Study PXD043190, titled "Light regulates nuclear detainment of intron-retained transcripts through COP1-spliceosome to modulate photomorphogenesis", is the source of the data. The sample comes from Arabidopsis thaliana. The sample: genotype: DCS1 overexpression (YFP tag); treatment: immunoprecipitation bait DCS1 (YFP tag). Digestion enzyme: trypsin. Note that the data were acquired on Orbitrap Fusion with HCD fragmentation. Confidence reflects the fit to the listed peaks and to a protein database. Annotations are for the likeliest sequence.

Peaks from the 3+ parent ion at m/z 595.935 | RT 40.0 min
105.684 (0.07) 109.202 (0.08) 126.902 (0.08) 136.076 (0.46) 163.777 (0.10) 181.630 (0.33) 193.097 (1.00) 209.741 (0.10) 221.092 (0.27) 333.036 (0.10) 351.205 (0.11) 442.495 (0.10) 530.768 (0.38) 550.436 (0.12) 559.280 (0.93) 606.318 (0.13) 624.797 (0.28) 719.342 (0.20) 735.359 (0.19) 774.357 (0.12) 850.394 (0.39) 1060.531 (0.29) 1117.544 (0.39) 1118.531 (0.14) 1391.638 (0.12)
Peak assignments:
  606.318 y5
  735.359 y6 +E
  850.394 y7 +D
  1060.531 y9 +PI
  530.768 y9 2+
  1117.544 y10 +G
  559.280 y10 2+
  624.797 y11 2+ +M
  221.092 b2 +GY
  774.357 y14-H2O 2+
  193.097 a2
  136.076 Y immonium
Candidate: GYESTMGPIDESKESR
Probability: 0.90
Also possible: none in contention
Mods: none | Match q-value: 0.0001 | Precursor neutral mass: 1784.783 Da | Order not shown by the fragments: G1-Y2, E3-T5, P8-I9, S12-R16